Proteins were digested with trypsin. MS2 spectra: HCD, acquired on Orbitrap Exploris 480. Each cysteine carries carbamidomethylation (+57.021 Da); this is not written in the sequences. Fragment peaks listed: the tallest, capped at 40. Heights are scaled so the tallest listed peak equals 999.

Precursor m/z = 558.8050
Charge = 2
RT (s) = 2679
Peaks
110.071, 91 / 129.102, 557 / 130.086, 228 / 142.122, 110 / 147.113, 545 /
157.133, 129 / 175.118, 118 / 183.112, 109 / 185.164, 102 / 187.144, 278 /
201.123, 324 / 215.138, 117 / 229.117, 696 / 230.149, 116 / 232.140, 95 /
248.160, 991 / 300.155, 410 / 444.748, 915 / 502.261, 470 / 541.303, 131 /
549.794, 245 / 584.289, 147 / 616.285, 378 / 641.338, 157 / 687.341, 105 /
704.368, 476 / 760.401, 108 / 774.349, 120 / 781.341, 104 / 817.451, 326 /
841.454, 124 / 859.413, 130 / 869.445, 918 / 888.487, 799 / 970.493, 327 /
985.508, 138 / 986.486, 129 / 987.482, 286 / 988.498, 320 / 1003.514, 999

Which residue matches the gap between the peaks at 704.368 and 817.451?
The separation is 113.083, consistent with leucine or isoleucine (L/I) at residue mass 113.084.

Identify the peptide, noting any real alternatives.
IDAINRGETK
Confidence: high, 99%

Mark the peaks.
147.113 y1
248.160 y2
704.368 y6
817.451 y7
888.487 y8
444.748 y8^2
1003.514 y9
502.261 y9^2
229.117 b2
300.155 b3
869.445 b8
970.493 b9
129.102 y1-18
130.086 y1-17
230.149 y2-18
687.341 y6-17
985.508 y9-18
986.486 y9-17
201.123 a2
841.454 a8
549.794 p-18^2

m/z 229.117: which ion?
Peak m/z 229.117 -> b2: the first 2 residues (ID), charge 1+.

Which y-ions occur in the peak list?
y1, y2, y6, y7, y8 and y9.

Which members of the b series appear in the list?
b2, b3, b8 and b9.

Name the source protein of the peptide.
Aminotransferase (aatA, Q1MDP6, Rhizobium johnstonii), residues 54 to 63; number of other genes with the same peptide: 15.